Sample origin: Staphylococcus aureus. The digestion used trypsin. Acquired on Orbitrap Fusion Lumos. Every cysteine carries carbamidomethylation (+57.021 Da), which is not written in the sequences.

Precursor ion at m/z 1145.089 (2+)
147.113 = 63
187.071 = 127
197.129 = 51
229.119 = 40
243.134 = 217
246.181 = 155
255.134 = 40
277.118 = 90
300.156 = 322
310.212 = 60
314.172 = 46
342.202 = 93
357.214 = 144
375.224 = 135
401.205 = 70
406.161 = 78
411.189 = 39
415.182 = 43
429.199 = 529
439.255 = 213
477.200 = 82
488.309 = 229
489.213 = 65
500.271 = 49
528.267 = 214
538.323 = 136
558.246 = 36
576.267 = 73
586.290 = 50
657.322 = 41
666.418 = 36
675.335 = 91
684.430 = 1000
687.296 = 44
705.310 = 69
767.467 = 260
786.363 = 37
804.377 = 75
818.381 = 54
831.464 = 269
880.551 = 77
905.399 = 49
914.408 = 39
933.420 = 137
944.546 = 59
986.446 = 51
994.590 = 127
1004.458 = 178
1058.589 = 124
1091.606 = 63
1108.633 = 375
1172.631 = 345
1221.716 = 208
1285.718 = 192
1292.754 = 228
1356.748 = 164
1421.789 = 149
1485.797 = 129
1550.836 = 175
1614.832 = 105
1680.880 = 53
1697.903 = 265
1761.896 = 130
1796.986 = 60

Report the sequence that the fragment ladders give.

The precursor, m/z 1145.089 with charge state 2+, has neutral mass 2288.163 Da.

y series from the C-terminal end, starting value H2O + H+ (19.018):
y1 147.113: +128.095 = K
y2 246.181: +99.068 = V
y3 375.224: +129.043 = E
y4 488.309: +113.085 = L/I
y6 684.430: +196.121 = maybe P + V; order not shown
y7 831.464: +147.034 = M(+15.99)
y8 944.546: +113.082 = L/I
y9 1058.589: +114.043 = N
y10 1172.631: +114.042 = N
y11 1285.718: +113.087 = L/I
y12 1356.748: +71.030 = A
y13 1485.797: +129.049 = E
y14 1614.832: +129.035 = E
y15 1761.896: +147.064 = F
Between the last y ion and the whole peptide (MH+): 527.27 = unidentified residues

b ladder from the N-terminus, baseline proton = 1.007:
b ion 187.071: +186.064 = maybe W, or A + D, or E + G; order not shown
b ion 300.156: +113.085 = L/I
b ion 429.199: +129.043 = E
b ion 528.267: +99.068 = V
b ion 675.335: +147.068 = F
b ion 804.377: +129.042 = E
b ion 933.420: +129.043 = E
b ion 1004.458: +71.038 = A

The steps fix [gap 186.064]LEVFEEALNNLM(+15.99)[gap 196.121]LEVK, where a mass stands for residues that they leave open. Leu and Ile weigh the same, so both are written L.

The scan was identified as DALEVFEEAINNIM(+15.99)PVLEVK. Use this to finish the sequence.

- DA: calculated 186.064, observed 186.064
- PV: calculated 196.121, observed 196.121
Total: 2288.161 Da calculated, 2288.163 Da from the precursor.

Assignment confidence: 0.99
Interpreted peaks: 147.113 y1, 187.071 b2, 197.129 int. PV, 229.119 int. EV, 243.134 int. LE, 246.181 y2, 277.118 int. FE, 300.156 b3, 310.212 int. PVL, 314.172 int. ALE, 342.202 int. LEV, 357.214 y3-H2O, 375.224 y3, 401.205 a4, 406.161 int. FEE, 411.189 b4-H2O, 429.199 b4, 439.255 int. PVLE, 477.200 int. FEEA, 488.309 y4, 489.213 int. NNIM(+15.99), 500.271 a5, 528.267 b5, 538.323 int. PVLEV, 657.322 b6-H2O, 666.418 y6-H2O, 675.335 b6, 684.430 y6, 767.467 y7-CH4SO, 786.363 b7-H2O, 804.377 b7, 831.464 y7, 880.551 y8-CH4SO, 933.420 b8, 944.546 y8, 986.446 b9-H2O, 994.590 y9-CH4SO, 1004.458 b9, 1058.589 y9, 1108.633 y10-CH4SO, 1172.631 y10, 1221.716 y11-CH4SO, 1285.718 y11, 1292.754 y12-CH4SO, 1356.748 y12, 1485.797 y13, 1550.836 y14-CH4SO, 1614.832 y14, 1697.903 y15-CH4SO, 1761.896 y15, 1796.986 y16-CH4SO